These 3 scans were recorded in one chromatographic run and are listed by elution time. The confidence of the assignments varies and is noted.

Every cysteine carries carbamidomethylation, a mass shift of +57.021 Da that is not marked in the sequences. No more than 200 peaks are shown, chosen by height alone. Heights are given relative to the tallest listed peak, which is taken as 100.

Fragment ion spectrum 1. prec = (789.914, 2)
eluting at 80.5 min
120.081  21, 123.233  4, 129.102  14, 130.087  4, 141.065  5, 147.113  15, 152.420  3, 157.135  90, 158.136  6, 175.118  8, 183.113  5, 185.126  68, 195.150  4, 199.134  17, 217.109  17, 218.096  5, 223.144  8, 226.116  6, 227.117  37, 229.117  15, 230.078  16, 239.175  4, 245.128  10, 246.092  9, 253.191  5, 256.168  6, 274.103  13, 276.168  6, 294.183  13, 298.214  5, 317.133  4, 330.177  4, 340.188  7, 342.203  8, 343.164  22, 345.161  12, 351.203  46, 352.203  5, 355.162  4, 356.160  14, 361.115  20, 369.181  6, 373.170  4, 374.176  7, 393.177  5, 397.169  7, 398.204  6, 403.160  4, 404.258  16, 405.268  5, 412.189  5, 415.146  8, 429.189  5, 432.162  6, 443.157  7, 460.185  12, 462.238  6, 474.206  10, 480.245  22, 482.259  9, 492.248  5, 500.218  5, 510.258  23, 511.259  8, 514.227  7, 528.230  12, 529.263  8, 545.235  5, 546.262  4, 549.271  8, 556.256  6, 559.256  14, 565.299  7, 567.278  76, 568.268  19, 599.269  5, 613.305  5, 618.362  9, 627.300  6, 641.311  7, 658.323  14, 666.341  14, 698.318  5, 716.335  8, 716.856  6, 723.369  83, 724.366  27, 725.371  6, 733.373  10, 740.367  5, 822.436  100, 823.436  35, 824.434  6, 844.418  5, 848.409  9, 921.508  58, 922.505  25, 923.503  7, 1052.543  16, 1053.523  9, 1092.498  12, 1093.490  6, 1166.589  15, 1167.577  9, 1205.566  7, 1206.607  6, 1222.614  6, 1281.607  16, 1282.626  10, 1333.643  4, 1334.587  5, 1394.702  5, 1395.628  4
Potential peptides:
- ALLN(deam)NMVVGVSEGFK (85%)
- ALLNN(deam)MVVGVSEGFK (15%)
Localization is not certain.
PTMs: deamidation on N4; Theoretical neutral mass: 1577.8123 Da; Share of listed intensity explained: 66%; Precursor neutral mass: 1577.813 Da
Annotated peaks, assuming the first: 120.081 [imm. F]; 129.102 [y1-H2O]; 130.087 [y1-NH3]; 147.113 [y1]; 157.135 [a2]; 158.136 [a2 isotope]; 185.126 [b2]; 218.096 [int(NM-CO)]; 229.117 [int(LN(deam))]; 230.078 [int(N(deam)N)]; 246.092 [int(NM)]; 256.168 [int(VVG)]; 274.103 [int(SEG)]; 294.183 [y2]; 298.214 [b3]; 342.203 [int(LLN(deam))]; 343.164 [int(LN(deam)N)]; 345.161 [int(NMV)]; 351.203 [y3]; 352.203 [y3 isotope]; 361.115 [int(N(deam)NM)]; 373.170 [int(GVSE)]; 460.185 [int(N(deam)NMV)]; 462.238 [y4-H2O]; 480.245 [y4]; 510.258 [b5-NH3]; 511.259 [b5-NH3 isotope]; 549.271 [y5-H2O]; 567.278 [y5]; 641.311 [y12 2+]; 658.323 [b6]; 666.341 [y6]; 723.369 [y7]; 724.366 [y7 isotope]; 725.371 [y7 2nd isotope]; 740.367 [b7-NH3]; 822.436 [y8]; 823.436 [y8 isotope]; 824.434 [y8 2nd isotope]; 921.508 [y9]; 922.505 [y9 isotope]; 923.503 [y9 2nd isotope]; 1052.543 [y10]; 1166.589 [y11]; 1281.607 [y12]; 1394.702 [y13]

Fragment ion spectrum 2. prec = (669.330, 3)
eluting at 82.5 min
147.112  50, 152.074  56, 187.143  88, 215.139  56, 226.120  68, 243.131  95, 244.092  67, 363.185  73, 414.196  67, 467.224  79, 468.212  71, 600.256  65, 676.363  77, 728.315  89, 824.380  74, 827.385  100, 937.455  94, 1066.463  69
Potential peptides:
- (+26)-QATSADQVIELFDQASEK (90%)
PTMs: an acetaldehyde adduct on the N-terminus; Theoretical neutral mass: 2004.9640 Da; Share of listed intensity explained: 78%; Precursor neutral mass: 2004.968 Da
Annotated peaks: 147.112 [y1]; 215.139 [int(IE-CO)]; 226.120 [b2]; 243.131 [int(IE)]; 244.092 [int(DQ)]; 363.185 [y3]; 414.196 [b4]; 467.224 [b5-H2O]; 468.212 [b5-NH3]; 600.256 [b6]; 728.315 [b7]; 824.380 [y7]; 827.385 [b8]; 937.455 [y8]

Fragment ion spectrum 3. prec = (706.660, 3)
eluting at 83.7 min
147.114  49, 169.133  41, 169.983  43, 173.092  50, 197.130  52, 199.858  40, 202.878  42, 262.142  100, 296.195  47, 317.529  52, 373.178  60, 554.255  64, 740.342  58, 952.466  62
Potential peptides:
- ASDYTGFFYLGDLIEYDK via the M+1 peak (60%)
Precursor neutral mass: 2116.958 Da (M+1 peak)
Annotated peaks: 147.114 [y1]; 262.142 [y2]; 554.255 [y4]; 952.466 [y8]

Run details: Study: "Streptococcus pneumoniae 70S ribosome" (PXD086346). Taxon: Streptococcus pneumoniae TIGR4. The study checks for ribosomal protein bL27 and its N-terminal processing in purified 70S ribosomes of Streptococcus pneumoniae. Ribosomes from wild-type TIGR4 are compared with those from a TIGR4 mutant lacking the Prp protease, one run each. The sample: strain: TIGR4; material: purified 70S ribosome; genotype: wild type; extract: in-gel trypsin digest, three gel slices. The protease used was trypsin. Analysis was carried out on Q Exactive HF.